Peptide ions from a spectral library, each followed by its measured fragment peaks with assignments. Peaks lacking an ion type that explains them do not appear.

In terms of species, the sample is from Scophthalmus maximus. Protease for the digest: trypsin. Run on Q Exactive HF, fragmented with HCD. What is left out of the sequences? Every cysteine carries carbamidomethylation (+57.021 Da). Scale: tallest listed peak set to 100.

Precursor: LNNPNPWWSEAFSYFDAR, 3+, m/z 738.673
120.081 <70.51> immonium F
136.076 <23.75> immonium Y
159.092 <84.28> immonium W
175.119 <12.27> y1
211.109 <7.38> b2-NH3
212.103 <17.65> int NP
217.081 <16.41> int SE
228.134 <31.32> b2
229.094 <10.69> int NN
246.156 <55.76> y2
256.145 <6.38> int PW-CO
284.139 <14.49> int PW
288.119 <10.40> int SEA
326.148 <5.48> int NNP
342.177 <18.05> b3
361.184 <13.33> y3
470.219 <8.29> int PWW
508.251 <31.42> y4
536.247 <7.02> b5-NH3
553.272 <17.15> b5
633.299 <6.10> b6-NH3
650.323 <8.58> b6
671.316 <48.44> y5
758.347 <100.00> y6
819.377 <20.35> b7-NH3
831.380 <6.93> y13++
836.408 <26.73> b7
887.407 <5.64> y7-H2O
905.415 <72.61> y7
976.453 <47.90> y8
1005.464 <6.09> b8-NH3
1022.492 <12.41> b8
1105.496 <19.78> y9
1192.529 <43.73> y10
1378.605 <14.94> y11
Probability: 0.99

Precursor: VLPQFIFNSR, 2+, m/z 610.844
120.081 <75.98> immonium F
175.119 <11.36> y1
185.165 <30.03> a2
198.123 <9.81> int PQ-CO
213.160 <10.11> b2
226.119 <48.97> int PQ
262.152 <3.29> y2
373.186 <12.77> int PQF
376.195 <6.02> y3
447.234 <9.32> y7-H2O++
456.241 <3.08> y7++
486.270 <4.06> int LPQF
496.254 <19.17> y8-NH3++
504.767 <100.00> y8++
523.262 <19.67> y4
636.347 <23.80> y5
783.415 <82.08> y6
894.446 <7.06> y7-NH3
911.472 <25.07> y7
991.504 <4.18> y8-NH3
1008.526 <55.71> y8
Probability: 0.99

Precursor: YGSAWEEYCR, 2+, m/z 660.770
136.076 <95.61> immonium Y
159.076 <6.24> int SA
159.092 <31.10> immonium W
175.119 <19.83> y1
193.097 <14.59> a2
221.092 <40.51> b2
290.114 <19.82> b3-H2O
308.125 <30.16> b3
335.151 <11.21> y2
351.167 <7.99> a4
361.150 <16.49> b4-H2O
379.162 <6.15> b4
463.180 <12.91> y6-NH3++
471.693 <6.56> y6++
498.212 <25.00> y3
541.726 <8.35> y8-H2O++
627.254 <41.65> y4
738.293 <6.53> y5-H2O
756.298 <97.80> y5
942.379 <100.00> y6
1013.417 <39.71> y7
1100.447 <29.84> y8
1157.468 <39.78> y9
Probability: 0.99